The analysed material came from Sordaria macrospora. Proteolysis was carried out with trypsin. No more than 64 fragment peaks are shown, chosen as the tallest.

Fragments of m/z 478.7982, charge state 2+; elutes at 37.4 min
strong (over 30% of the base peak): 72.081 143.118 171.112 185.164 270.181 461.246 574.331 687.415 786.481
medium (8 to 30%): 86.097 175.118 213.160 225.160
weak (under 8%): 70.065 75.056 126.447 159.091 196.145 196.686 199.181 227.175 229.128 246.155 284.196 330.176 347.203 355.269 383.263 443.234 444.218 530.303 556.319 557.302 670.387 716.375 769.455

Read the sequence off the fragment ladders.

The neutral mass of the precursor (m/z 478.7982, 2+) is 955.582 Da.

Take water plus a proton (19.018) as the start and read the y series from the C-terminus:
y1 175.118: +156.100 = R
y2 246.155: +71.037 = A
y3 347.203: +101.048 = T
y4 461.246: +114.043 = N
y5 574.331: +113.085 = L/I
y6 687.415: +113.084 = L/I
y7 786.481: +99.066 = V
Delta mass, final y ion to intact peptide (MH+): 170.11 = tentatively A + V, or G + L/I, order unknown

b fragments, read from the N-terminus, starting with one proton (1.007):
b2 171.112: +170.105 = tentatively A + V, or G + L/I, order unknown
b3 270.181: +99.069 = V
b4 383.263: +113.082 = L/I

The steps fix <170.105>VLLNTAR, where a mass stands for residues that they leave open. Mass does not tell L from I, so L stands for either.

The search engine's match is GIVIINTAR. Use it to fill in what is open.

Gap 170.105 -> GI (170.106)
Whole peptide: calculated 955.581 Da, measured 955.582.

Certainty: confident, 99%
Peak labels: 72.081 = V immonium | 86.097 = L/I immonium | 143.118 = a2 | 171.112 = b2 | 175.118 = y1 | 185.164 = int(IV-CO) | 199.181 = int(II-CO) | 213.160 = int(IV) | 227.175 = int(II) | 229.128 = y2-NH3 | 246.155 = y2 | 270.181 = b3 | 330.176 = y3-NH3 | 347.203 = y3 | 355.269 = a4 | 383.263 = b4 | 443.234 = y4-H2O | 444.218 = y4-NH3 | 461.246 = y4 | 556.319 = y5-H2O | 557.302 = y5-NH3 | 574.331 = y5 | 670.387 = y6-NH3 | 687.415 = y6 | 769.455 = y7-NH3 | 786.481 = y7